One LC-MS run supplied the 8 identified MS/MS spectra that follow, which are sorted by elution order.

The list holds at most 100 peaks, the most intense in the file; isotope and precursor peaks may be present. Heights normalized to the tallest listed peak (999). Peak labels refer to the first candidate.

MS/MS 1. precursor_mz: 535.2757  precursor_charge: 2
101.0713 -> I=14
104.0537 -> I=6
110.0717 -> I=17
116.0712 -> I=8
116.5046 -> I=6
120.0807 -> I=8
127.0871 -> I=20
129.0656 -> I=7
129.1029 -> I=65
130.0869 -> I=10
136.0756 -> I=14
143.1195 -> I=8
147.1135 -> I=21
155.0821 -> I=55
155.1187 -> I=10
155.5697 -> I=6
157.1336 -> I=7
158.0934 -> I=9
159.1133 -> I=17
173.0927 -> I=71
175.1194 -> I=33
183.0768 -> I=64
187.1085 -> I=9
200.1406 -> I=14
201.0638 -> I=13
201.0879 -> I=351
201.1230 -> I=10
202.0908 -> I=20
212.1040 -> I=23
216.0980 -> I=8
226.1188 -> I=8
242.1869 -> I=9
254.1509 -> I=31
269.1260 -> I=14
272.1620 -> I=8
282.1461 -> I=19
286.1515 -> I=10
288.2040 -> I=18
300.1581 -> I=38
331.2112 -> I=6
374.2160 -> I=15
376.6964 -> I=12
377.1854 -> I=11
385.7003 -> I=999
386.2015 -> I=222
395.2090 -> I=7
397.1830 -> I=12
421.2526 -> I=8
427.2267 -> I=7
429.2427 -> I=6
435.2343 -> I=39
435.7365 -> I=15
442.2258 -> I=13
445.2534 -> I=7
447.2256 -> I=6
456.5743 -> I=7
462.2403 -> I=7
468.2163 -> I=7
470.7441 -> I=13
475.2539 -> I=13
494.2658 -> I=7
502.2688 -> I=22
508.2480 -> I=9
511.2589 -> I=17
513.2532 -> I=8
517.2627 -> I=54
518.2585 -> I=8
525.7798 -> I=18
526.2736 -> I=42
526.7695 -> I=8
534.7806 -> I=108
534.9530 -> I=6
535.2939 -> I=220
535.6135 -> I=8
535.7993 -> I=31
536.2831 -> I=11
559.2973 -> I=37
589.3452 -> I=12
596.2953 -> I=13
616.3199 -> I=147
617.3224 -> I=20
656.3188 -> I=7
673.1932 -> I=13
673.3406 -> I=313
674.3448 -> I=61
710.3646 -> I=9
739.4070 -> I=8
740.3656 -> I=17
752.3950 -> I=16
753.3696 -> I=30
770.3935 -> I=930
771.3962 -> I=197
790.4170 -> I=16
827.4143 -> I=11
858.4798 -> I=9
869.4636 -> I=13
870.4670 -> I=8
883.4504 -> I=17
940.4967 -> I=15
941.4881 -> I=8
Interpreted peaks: y1 = 175.1194; y3 = 374.2160; y4 = 445.2534; y6 = 559.2973; y7 = 616.3199; y8 = 673.3406; y9 = 770.3935; y9²⁺ = 385.7003; y10 = 869.4636; y10²⁺ = 435.2343; y11 = 940.4967; b2 = 201.0879; b3 = 300.1581; y1-NH3 = 158.0934; y2-NH3 = 286.1515; y8-NH3 = 656.3188; y9-NH3 = 753.3696; y9-NH3²⁺ = 377.1854; y11-NH3²⁺ = 462.2403; b2-H2O = 183.0768; b3-H2O = 282.1461; a2 = 173.0927; a3 = 272.1620; p-H2O²⁺ = 526.2736; int. PG-CO = 127.0871; int. GA = 129.0656; int. PG = 155.0821; int. PGG = 212.1040; int. VPG = 254.1509; int. PGGG = 269.1260; int. PGGGGA = 397.1830; immonium Q = 101.0713; b2 M+1 = 202.0908; y9²⁺ M+1 = 386.2015; y10²⁺ M+1 = 435.7365; y7 M+1 = 617.3224; y8 M+1 = 674.3448; y9 M+1 = 771.3962; y10 M+1 = 870.4670
First choice: EAVPGGGGAAQR
Chance of being right: 99%
Calculated monoisotopic mass: 1068.5312 Da
Cleavages seen: 9 of 11

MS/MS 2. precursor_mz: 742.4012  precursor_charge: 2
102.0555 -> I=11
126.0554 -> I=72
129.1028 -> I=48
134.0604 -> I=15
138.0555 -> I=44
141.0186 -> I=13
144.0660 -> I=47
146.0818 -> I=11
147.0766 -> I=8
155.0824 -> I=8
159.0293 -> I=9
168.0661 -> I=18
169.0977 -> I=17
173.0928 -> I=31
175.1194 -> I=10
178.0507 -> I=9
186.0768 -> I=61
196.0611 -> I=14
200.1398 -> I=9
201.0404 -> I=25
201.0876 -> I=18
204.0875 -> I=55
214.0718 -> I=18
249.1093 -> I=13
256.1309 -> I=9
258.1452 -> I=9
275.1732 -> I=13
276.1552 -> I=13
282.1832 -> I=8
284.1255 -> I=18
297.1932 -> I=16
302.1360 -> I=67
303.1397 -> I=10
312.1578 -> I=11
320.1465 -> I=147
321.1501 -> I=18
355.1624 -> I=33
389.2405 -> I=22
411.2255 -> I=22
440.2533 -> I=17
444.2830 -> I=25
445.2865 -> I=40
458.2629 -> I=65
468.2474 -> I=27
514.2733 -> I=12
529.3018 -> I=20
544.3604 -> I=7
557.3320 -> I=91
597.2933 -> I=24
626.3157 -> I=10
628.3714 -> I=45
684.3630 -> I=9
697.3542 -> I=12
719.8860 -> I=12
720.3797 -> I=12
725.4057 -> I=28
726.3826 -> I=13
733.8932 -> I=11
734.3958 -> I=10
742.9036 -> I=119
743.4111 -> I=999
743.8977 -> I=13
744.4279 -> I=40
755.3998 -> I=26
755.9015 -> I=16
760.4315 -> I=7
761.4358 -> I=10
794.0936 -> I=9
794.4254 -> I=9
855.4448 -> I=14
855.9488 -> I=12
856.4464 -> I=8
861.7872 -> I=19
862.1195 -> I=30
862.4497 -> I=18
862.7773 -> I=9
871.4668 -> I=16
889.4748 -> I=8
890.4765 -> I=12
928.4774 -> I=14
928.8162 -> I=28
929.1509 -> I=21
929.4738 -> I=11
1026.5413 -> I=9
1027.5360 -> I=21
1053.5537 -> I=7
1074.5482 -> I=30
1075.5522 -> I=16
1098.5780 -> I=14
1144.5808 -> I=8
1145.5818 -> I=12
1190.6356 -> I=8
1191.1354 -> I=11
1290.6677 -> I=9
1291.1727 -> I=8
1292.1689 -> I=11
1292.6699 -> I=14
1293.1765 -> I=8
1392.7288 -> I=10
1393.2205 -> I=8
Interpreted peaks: y1 = 175.1194; y7 = 760.4315; y8 = 889.4748; y9 = 1026.5413; b2 = 173.0928; b5 = 458.2629; y8-H2O = 871.4668; b2-H2O = 155.0824; b3-H2O = 256.1309; b5-H2O = 440.2533; p-NH3²⁺ = 733.8932; immonium E = 102.0555; p-NH3²⁺ M+1 = 734.3958
First choice: ATTLAHESGEALKR
Chance of being right: 90%
Calculated monoisotopic mass: 1482.7791 Da
Cleavages seen: 5 of 13

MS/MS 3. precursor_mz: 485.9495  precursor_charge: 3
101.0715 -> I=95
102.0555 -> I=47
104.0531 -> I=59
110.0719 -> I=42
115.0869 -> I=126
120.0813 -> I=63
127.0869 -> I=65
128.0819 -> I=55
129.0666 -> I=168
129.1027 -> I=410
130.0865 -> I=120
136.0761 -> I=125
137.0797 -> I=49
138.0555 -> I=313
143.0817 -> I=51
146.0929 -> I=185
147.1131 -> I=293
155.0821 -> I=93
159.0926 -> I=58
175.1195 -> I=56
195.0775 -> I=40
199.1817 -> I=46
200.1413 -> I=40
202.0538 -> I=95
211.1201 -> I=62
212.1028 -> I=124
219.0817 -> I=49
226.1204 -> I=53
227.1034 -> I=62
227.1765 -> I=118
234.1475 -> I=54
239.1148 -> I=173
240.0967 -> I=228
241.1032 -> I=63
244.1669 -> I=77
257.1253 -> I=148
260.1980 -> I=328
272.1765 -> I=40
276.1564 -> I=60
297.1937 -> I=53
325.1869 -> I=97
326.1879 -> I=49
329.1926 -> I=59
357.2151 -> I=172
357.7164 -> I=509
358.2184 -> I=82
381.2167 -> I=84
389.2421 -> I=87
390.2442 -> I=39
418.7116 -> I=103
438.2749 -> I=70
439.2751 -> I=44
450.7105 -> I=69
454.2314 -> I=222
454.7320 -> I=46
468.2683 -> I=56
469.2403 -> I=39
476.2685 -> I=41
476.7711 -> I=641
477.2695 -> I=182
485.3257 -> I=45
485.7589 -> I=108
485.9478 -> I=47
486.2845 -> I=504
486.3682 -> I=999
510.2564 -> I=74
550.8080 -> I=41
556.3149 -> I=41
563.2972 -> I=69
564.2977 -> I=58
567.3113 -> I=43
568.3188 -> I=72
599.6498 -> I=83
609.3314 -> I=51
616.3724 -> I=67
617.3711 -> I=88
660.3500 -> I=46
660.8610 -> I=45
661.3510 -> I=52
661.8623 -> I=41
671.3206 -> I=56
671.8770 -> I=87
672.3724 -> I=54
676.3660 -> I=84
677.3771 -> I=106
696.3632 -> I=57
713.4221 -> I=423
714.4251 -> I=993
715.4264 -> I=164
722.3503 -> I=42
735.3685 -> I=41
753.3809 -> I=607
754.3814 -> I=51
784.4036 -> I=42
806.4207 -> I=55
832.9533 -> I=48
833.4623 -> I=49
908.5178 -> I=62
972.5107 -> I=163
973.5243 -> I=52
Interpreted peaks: y1 = 147.1131; y2 = 244.1669; y8 = 972.5107; y9²⁺ = 550.8080; y11²⁺ = 671.8770; y1-H2O = 129.1027; y1-NH3 = 130.0865; y8-CH4SO = 908.5178; a2 = 200.1413; p³⁺ = 485.9478; immonium E = 102.0555; immonium M = 104.0531; y11²⁺ M+1 = 672.3724
First choice: INKKPLELM[Oxidation]EPK
Chance of being right: 90%
Calculated monoisotopic mass: 1454.8167 Da
Cleavages seen: 5 of 11

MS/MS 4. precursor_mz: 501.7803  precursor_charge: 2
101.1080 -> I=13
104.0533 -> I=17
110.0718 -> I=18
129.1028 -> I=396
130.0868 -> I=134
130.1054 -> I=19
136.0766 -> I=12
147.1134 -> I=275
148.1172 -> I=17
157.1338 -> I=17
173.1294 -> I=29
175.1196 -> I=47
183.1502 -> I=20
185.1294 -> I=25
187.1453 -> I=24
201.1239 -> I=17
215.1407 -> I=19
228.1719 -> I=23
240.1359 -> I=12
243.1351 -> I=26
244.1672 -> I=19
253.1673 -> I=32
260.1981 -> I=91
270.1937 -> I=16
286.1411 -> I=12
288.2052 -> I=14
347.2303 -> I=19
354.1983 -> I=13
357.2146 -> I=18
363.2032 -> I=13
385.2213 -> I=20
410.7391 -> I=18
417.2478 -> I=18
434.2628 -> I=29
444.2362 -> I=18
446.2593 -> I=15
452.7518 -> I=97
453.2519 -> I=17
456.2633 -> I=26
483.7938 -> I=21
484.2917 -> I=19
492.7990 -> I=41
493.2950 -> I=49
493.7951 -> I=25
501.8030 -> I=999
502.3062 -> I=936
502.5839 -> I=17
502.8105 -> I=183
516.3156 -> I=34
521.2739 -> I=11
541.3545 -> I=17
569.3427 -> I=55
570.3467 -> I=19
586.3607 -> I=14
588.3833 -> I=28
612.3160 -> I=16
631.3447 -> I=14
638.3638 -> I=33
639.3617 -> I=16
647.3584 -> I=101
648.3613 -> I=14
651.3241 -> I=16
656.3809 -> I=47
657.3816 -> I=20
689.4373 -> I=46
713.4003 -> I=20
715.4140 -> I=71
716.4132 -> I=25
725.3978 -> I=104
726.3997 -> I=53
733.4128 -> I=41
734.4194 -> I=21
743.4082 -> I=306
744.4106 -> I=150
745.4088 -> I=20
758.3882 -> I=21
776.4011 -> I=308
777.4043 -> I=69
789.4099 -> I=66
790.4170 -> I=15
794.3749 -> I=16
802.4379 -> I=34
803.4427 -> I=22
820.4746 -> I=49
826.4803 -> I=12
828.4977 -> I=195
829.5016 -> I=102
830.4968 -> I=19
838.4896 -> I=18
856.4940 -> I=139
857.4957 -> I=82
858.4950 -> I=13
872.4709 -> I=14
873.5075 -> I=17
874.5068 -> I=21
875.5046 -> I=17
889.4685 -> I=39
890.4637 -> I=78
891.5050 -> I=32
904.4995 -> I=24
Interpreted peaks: y1 = 147.1134; y2 = 244.1672; y6 = 586.3607; y7 = 715.4140; y8 = 802.4379; y9 = 889.4685; b2 = 201.1239; b6 = 631.3447; y1-H2O = 129.1028; y1-NH3 = 130.0868; y6-NH3 = 569.3427; a2 = 173.1294; immonium K = 101.1080; y1-H2O M+1 = 130.1054; y1 M+1 = 148.1172; y6-NH3 M+1 = 570.3467; y7 M+1 = 716.4132; y8 M+1 = 803.4427
First choice: ISSETIGAPK
Chance of being right: 90%
Calculated monoisotopic mass: 1001.5393 Da
Cleavages seen: 7 of 9
Probably co-isolated: IRDAISSIK [z=2] - y2 = 260.1981; b2 = 270.1937; y3 = 347.2303; b3 = 385.2213; y4 = 434.2628; b6 = 656.3809; y7 = 733.4128; b7 = 743.4082; b8 = 856.4940

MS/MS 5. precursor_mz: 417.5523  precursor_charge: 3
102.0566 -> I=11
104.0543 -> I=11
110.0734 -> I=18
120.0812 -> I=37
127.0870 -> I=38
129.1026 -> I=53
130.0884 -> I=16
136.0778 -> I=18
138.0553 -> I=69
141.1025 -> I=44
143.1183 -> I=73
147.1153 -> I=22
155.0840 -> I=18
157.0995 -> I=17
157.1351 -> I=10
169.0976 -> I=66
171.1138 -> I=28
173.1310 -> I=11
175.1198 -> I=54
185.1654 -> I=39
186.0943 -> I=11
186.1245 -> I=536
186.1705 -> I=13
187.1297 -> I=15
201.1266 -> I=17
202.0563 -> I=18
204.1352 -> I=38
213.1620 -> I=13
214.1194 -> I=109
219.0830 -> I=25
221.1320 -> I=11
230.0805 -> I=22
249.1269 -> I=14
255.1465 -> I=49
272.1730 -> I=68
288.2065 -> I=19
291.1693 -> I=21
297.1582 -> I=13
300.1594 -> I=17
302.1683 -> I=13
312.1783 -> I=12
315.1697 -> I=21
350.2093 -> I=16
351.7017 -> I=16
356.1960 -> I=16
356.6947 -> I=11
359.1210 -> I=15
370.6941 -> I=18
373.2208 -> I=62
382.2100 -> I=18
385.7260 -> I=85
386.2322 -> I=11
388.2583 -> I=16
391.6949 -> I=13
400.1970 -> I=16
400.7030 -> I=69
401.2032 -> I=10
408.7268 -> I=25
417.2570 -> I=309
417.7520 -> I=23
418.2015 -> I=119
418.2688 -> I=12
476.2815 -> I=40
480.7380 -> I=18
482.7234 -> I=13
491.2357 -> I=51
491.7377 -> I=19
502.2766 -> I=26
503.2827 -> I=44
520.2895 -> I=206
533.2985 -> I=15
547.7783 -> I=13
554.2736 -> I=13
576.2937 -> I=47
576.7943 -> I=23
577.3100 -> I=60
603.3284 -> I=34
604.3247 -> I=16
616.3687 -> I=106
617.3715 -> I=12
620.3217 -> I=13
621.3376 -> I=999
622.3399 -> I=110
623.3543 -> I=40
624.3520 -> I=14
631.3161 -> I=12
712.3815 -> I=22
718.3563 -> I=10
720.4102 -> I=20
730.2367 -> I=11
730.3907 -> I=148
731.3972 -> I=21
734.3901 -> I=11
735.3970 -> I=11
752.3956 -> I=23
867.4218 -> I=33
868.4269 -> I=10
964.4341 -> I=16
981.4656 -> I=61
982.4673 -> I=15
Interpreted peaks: y1 = 147.1153; y2 = 204.1352; y3 = 291.1693; y5 = 476.2815; y6 = 623.3543; y6²⁺ = 312.1783; y7 = 752.3956; y8 = 867.4218; y9 = 981.4656; y9²⁺ = 491.2357; y10²⁺ = 547.7783; y11²⁺ = 576.2937; b2 = 157.0995; b9²⁺ = 480.7380; y1-NH3 = 130.0884; y2-H2O = 186.1245; y4-H2O²⁺ = 201.1266; y7-H2O = 734.3901; y9-NH3 = 964.4341; y9-NH3²⁺ = 482.7234; a2 = 129.1026; immonium E = 102.0566; immonium F = 120.0812; y2-H2O M+1 = 187.1297; y9²⁺ M+1 = 491.7377; y11²⁺ M+1 = 576.7943; y6 M+1 = 624.3520; y8 M+1 = 868.4269; y9 M+1 = 982.4673
First choice: VGINDEFGKSGK
Chance of being right: 90%
Calculated monoisotopic mass: 1249.6303 Da
Cleavages seen: 10 of 11

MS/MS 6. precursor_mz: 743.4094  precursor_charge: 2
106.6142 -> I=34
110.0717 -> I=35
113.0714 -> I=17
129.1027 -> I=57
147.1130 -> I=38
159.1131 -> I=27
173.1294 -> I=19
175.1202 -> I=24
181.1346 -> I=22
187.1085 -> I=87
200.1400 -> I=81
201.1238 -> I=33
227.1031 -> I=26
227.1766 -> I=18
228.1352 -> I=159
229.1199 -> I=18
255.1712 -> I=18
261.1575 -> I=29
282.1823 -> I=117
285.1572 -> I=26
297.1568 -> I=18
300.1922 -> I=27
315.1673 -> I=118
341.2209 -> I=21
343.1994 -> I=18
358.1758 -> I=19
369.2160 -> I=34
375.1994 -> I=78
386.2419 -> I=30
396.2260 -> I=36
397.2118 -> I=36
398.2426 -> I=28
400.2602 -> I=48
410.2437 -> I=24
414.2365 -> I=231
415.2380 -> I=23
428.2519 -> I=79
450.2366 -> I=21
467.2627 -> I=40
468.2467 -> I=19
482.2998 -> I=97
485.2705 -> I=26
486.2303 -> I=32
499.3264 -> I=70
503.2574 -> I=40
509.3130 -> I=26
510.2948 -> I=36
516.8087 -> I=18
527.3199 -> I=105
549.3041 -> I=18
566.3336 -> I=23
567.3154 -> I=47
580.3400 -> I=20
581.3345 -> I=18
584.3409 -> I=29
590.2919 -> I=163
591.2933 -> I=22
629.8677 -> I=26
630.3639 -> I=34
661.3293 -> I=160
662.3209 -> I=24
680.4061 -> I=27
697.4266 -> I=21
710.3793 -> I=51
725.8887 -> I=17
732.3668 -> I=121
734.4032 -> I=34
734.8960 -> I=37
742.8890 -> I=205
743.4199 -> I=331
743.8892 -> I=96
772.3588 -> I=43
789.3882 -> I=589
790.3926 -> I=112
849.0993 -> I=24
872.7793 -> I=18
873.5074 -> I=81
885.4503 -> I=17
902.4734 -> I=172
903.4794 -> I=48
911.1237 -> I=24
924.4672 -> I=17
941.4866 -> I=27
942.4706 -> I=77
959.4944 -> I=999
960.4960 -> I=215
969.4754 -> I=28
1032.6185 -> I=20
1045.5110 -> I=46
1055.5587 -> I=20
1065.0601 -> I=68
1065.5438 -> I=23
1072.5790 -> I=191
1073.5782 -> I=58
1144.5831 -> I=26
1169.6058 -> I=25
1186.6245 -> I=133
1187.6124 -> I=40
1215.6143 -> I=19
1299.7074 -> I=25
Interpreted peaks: y1 = 147.1130; y2 = 261.1575; y3 = 375.1994; y4 = 503.2574; y5 = 590.2919; y6 = 661.3293; y7 = 732.3668; y8 = 789.3882; y9 = 902.4734; y10 = 959.4944; y11 = 1072.5790; y12 = 1186.6245; y13 = 1299.7074; b2 = 187.1085; b3 = 300.1922; b4 = 414.2365; b5 = 527.3199; b6 = 584.3409; b7 = 697.4266; y1-H2O = 129.1027; y3-NH3 = 358.1758; y4-NH3 = 486.2303; y8-NH3 = 772.3588; y9-NH3 = 885.4503; y10-H2O = 941.4866; y10-NH3 = 942.4706; y11-NH3 = 1055.5587; y12-NH3 = 1169.6058; b3-H2O = 282.1823; b4-H2O = 396.2260; b4-NH3 = 397.2118; b5-H2O = 509.3130; b5-NH3 = 510.2948; b6-H2O = 566.3336; b6-NH3 = 567.3154; b7-NH3 = 680.4061; a2 = 159.1131; a4 = 386.2419; a5 = 499.3264; p-H2O²⁺ = 734.4032; p-NH3²⁺ = 734.8960; int. SL-CO = 173.1294; int. LN-CO = 200.1400; int. SL = 201.1238; int. LN = 228.1352; int. NIG = 285.1572; int. SLN-H2O = 297.1568; int. SLN = 315.1673; int. LNI = 341.2209; int. LNIG = 398.2426; int. SLNI = 428.2519; b4 M+1 = 415.2380; y5 M+1 = 591.2933; y8 M+1 = 790.3926; y9 M+1 = 903.4794; y10 M+1 = 960.4960; y11 M+1 = 1073.5782
First choice: VSLNIGLGAASQNNK
Chance of being right: 99%
Calculated monoisotopic mass: 1484.7947 Da
Cleavages seen: 13 of 14

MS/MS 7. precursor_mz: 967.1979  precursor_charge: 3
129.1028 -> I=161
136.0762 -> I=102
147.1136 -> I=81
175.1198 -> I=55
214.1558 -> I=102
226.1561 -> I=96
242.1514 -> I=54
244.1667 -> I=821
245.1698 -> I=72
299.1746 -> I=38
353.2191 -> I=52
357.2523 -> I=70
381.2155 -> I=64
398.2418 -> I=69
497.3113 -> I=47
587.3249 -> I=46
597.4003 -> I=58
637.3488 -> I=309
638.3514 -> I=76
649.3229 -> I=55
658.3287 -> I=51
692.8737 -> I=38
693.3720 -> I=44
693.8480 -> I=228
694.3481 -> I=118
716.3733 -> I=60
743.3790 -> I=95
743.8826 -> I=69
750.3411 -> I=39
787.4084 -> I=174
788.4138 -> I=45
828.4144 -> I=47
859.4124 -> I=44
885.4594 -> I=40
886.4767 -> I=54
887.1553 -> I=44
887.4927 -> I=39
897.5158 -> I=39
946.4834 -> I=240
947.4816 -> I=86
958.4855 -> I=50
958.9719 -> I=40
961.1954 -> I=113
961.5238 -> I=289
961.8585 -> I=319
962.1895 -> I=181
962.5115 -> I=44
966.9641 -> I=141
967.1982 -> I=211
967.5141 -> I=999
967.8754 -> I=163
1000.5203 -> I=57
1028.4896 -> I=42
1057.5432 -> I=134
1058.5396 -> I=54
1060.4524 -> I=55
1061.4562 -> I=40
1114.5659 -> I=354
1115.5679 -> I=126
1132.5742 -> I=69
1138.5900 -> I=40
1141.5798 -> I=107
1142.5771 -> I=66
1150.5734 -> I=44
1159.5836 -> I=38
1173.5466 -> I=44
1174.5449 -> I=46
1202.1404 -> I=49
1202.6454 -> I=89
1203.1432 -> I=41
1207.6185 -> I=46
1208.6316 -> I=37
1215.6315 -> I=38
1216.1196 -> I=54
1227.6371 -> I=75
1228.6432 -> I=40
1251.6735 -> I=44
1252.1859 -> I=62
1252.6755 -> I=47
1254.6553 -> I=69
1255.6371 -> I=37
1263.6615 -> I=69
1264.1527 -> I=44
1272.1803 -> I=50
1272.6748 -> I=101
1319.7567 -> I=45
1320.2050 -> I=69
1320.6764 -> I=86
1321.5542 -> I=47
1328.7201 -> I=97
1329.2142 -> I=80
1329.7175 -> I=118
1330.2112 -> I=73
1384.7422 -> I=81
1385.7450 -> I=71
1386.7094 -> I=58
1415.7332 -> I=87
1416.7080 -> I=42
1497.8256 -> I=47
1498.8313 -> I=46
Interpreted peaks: y1 = 147.1136; y2 = 244.1667; y3 = 357.2523; y12 = 1384.7422; y12²⁺ = 692.8737; y13 = 1497.8256; y21²⁺ = 1202.1404; y22²⁺ = 1251.6735; b2 = 242.1514; b3 = 299.1746; b4 = 398.2418; b5 = 497.3113; b22²⁺ = 1215.6315; b23²⁺ = 1272.1803; b24²⁺ = 1328.7201; y1-H2O = 129.1028; y2-H2O = 226.1561; b4-NH3 = 381.2155; b12-NH3 = 1272.6748; b13-NH3²⁺ = 693.3720; b21-NH3²⁺ = 1150.5734; b23-NH3²⁺ = 1263.6615; b24-NH3²⁺ = 1320.2050; a2 = 214.1558; p-H2O³⁺ = 961.1954; p-NH3³⁺ = 961.5238; p³⁺ = 967.1982; immonium Y = 136.0762; y2 M+1 = 245.1698; p-NH3³⁺ M+1 = 961.8585; p-NH3³⁺ M+2 = 962.1895; y21²⁺ M+1 = 1202.6454; y21²⁺ M+2 = 1203.1432; y22²⁺ M+1 = 1252.1859; b23-NH3²⁺ M+1 = 1264.1527; b24²⁺ M+1 = 1329.2142; b24²⁺ M+2 = 1329.7175; b24²⁺ M+3 = 1330.2112; y12 M+1 = 1385.7450; y13 M+1 = 1498.8313
First choice: QIGVVKEGEVSYLIDENGEKELLIPK
Chance of being right: 99%
Calculated monoisotopic mass: 2898.5590 Da
Cleavages seen: 10 of 25
Probably co-isolated: RGLFYPPDPGSQAVSTLGGNVAENAGGLR [z=3] - y1 = 175.1198; b5 = 637.3488; y7 = 716.3733; y8 = 787.4084; y9 = 886.4767; b8 = 946.4834; y10 = 1000.5203; y11 = 1057.5432; y12 = 1114.5659; y15 = 1415.7332

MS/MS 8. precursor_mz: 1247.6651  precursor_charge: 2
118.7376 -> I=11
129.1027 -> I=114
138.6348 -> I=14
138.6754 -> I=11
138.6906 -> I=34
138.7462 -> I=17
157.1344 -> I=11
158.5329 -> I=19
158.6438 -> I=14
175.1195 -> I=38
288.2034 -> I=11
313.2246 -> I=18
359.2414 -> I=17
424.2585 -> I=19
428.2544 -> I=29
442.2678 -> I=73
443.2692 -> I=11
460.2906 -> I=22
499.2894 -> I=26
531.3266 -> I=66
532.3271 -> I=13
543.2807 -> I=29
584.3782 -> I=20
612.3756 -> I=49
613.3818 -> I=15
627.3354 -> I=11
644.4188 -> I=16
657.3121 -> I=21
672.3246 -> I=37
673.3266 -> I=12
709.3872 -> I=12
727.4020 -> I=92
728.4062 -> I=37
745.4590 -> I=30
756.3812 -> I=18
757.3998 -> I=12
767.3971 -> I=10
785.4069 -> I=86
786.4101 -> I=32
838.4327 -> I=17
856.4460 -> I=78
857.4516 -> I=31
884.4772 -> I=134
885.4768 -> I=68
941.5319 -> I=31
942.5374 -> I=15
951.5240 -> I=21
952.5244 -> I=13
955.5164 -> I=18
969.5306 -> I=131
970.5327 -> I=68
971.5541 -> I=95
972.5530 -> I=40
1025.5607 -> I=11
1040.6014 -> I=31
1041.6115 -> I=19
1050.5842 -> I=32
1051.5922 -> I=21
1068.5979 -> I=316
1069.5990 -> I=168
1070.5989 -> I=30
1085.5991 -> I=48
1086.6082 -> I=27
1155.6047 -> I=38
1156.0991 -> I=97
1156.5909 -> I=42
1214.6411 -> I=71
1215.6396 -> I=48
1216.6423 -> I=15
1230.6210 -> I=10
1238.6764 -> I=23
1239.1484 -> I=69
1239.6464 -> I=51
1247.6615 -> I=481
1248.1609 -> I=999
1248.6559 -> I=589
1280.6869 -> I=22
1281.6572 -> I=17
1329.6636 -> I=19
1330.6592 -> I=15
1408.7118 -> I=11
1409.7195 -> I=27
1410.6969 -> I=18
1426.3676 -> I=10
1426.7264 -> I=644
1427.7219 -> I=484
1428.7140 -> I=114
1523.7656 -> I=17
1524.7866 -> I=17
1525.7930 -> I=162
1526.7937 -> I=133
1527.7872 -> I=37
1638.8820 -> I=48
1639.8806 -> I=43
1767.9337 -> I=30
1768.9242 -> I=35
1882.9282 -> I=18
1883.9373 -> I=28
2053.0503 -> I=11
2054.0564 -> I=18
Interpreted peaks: y1 = 175.1195; y2 = 288.2034; y3 = 359.2414; y4 = 460.2906; y5 = 531.3266; y6 = 644.4188; y7 = 745.4590; y9 = 971.5541; y10 = 1085.5991; y11 = 1214.6411; y12 = 1329.6636; y13 = 1426.7264; y14 = 1525.7930; y15 = 1638.8820; y16 = 1767.9337; y17 = 1882.9282; y19 = 2053.0503; y21²⁺ = 1155.6047; b3 = 313.2246; b4 = 442.2678; b5 = 499.2894; b6 = 612.3756; b7 = 727.4020; b8 = 856.4460; b9 = 969.5306; b10 = 1068.5979; b12 = 1280.6869; b13 = 1409.7195; b14 = 1523.7656; y13-H2O = 1408.7118; b4-H2O = 424.2585; b7-H2O = 709.3872; b8-H2O = 838.4327; b9-H2O = 951.5240; b10-H2O = 1050.5842; a2 = 157.1344; a6 = 584.3782; a9 = 941.5319; a10 = 1040.6014; p-NH3²⁺ = 1239.1484; p²⁺ = 1247.6615; int. IKEG = 428.2544; b4 M+1 = 443.2692; y5 M+1 = 532.3271; b6 M+1 = 613.3818; b7 M+1 = 728.4062; b8 M+1 = 857.4516; a9 M+1 = 942.5374; b9-H2O M+1 = 952.5244; b9 M+1 = 970.5327; y9 M+1 = 972.5530; a10 M+1 = 1041.6115; b10-H2O M+1 = 1051.5922; b10 M+1 = 1069.5990; b10 M+2 = 1070.5989; y10 M+1 = 1086.6082; y21²⁺ M+1 = 1156.0991; y21²⁺ M+2 = 1156.5909; y11 M+1 = 1215.6396; y11 M+2 = 1216.6423; p-NH3²⁺ M+1 = 1239.6464; p²⁺ M+1 = 1248.1609; p²⁺ M+2 = 1248.6559; y12 M+1 = 1330.6592; y13 M+1 = 1427.7219; y13 M+2 = 1428.7140; y14 M+1 = 1526.7937; y14 M+2 = 1527.7872; y15 M+1 = 1639.8806; y16 M+1 = 1768.9242; y17 M+1 = 1883.9373; y19 M+1 = 2054.0564
First choice: AIKEGLDEIVPDENPETIATAIR
Chance of being right: 99%
Calculated monoisotopic mass: 2493.2962 Da
Cleavages seen: 20 of 22

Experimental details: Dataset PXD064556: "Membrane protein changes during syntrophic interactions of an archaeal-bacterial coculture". The study's record names Nitratidesulfovibrio vulgaris str. Hildenborough and Methanococcus maripaludis S2. enzyme=trypsin. Data were collected with HCD fragmentation on Orbitrap Exploris 480.